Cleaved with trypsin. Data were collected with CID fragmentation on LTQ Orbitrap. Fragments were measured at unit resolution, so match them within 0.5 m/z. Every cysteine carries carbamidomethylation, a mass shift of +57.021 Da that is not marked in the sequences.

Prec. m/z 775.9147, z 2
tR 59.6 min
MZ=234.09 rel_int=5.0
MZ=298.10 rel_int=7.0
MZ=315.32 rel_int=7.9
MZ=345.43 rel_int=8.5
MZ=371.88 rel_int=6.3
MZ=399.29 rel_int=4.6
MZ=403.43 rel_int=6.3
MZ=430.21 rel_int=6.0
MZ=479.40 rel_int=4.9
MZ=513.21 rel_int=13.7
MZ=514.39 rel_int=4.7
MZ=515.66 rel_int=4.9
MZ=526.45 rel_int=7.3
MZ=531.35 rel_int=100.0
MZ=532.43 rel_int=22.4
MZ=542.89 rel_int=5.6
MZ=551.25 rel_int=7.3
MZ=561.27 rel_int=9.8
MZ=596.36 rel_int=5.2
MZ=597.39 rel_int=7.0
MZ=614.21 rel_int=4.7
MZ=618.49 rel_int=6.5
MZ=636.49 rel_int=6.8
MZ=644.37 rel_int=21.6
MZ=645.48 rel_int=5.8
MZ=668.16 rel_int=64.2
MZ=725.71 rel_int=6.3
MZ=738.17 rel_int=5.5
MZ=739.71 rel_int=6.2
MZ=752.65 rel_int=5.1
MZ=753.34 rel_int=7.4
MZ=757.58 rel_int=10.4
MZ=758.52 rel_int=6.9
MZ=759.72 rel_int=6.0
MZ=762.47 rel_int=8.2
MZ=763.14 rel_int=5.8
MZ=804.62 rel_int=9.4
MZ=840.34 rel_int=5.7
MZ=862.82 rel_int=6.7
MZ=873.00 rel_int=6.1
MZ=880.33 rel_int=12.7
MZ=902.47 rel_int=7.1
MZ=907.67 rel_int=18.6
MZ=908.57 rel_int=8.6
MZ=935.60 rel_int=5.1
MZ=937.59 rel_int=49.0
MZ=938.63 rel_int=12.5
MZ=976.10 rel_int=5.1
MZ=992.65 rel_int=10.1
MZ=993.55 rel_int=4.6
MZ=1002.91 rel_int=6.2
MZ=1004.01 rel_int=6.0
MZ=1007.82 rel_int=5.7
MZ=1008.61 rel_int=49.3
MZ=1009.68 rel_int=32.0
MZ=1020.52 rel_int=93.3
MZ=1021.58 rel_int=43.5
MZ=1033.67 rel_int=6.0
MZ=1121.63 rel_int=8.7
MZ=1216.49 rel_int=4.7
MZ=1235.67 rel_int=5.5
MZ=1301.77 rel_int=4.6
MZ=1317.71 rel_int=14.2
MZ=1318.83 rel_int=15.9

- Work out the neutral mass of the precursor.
  With 1.00728 as the proton mass, (m/z − 1.00728) × 2 = 1549.815 Da.

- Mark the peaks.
  234.09: y2 +SK | 531.35: y5 +PAE | 644.37: y6 +I | 880.33: y8 +VH | 937.59: y9 +G | 1008.61: y10 +A | 1121.63: y11 +I | 561.27: y11++ | 1235.67: y12 +N | 618.49: y12++ | 668.16: y13++ +V | 430.21: b4 | 614.21: b6 +IA | 907.67: b9 +GVH | 1020.52: b10 +I | 1317.71: b13 +PAE | 513.21: y5-H2O | 298.10: b3-H2O | 596.36: b6-H2O | 597.39: b6-NH3 | 753.34: b8-NH3 | 992.65: a10 | 514.39: y5-H2O isotope | 532.43: y5 isotope | 645.48: y6 isotope | 908.57: b9 isotope | 938.63: y9 isotope | 1009.68: y10 isotope | 1021.58: b10 isotope

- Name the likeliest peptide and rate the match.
  TDVNIAGVHIPAESK
How sure: 0.99